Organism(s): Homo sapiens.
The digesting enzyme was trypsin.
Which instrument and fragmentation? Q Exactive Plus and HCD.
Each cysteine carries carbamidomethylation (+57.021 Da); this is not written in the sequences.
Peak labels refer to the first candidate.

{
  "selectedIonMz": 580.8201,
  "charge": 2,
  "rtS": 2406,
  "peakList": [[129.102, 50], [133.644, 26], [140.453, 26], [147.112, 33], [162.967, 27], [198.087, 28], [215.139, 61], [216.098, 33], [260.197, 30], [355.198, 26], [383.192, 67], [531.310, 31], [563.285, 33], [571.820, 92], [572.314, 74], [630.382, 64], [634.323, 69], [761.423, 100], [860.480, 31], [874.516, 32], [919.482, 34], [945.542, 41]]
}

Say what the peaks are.
147.112 [y1], 260.197 [y2], 531.310 [y5], 630.382 [y6], 761.423 [y7], 874.516 [y8], 945.542 [y9], 216.098 [b2], 129.102 [y1-18], 198.087 [b2-18], 383.192 [b4-17], 571.820 [parent-18^2], 572.314 [parent-17^2]

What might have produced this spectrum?
QSALMVN[Deamidated]GVLK
Confidence: 95%
Next best: none found

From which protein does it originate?
SWI/SNF-related matrix-associated actin-dependent regulator of chromatin subfamily A member 4 (SMARCA4, P51532), residues 745 to 755.

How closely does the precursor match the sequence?
The deviation from the calculated m/z of 580.8208 is -1.2 ppm.